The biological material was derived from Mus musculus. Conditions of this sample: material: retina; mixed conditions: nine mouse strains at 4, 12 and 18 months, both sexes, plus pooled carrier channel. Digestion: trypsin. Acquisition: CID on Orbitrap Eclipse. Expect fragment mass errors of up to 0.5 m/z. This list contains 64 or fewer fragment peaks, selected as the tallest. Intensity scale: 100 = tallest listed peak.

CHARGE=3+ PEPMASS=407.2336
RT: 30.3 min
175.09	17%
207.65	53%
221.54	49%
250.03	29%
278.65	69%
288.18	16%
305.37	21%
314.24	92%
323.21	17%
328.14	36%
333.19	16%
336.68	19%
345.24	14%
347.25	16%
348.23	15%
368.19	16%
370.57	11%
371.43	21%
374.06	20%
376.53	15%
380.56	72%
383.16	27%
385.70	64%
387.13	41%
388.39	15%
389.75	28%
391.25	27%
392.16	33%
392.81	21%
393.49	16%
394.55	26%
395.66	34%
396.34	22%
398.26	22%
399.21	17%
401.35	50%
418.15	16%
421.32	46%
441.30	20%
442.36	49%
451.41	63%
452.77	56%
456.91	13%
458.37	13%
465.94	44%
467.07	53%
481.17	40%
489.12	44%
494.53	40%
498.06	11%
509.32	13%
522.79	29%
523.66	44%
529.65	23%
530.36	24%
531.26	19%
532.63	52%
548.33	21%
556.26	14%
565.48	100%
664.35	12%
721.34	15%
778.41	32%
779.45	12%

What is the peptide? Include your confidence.
[+304.2071]-NHVNLYR (probable, 95%)

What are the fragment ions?
175.09 -> y1 | 278.65 -> b2++ | 385.70 -> b4++ | 391.25 -> a1 | 451.41 -> y3 | 523.66 -> b6++ | 556.26 -> b2 | 565.48 -> y4 | 664.35 -> y5

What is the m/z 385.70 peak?
At m/z 385.70: b4++, corresponding to the first 4 residues (NHVN), charge 2+.

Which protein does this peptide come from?
Phospholipid-transporting ATPase IA (Atp8a1, P70704), residues 1117 to 1123.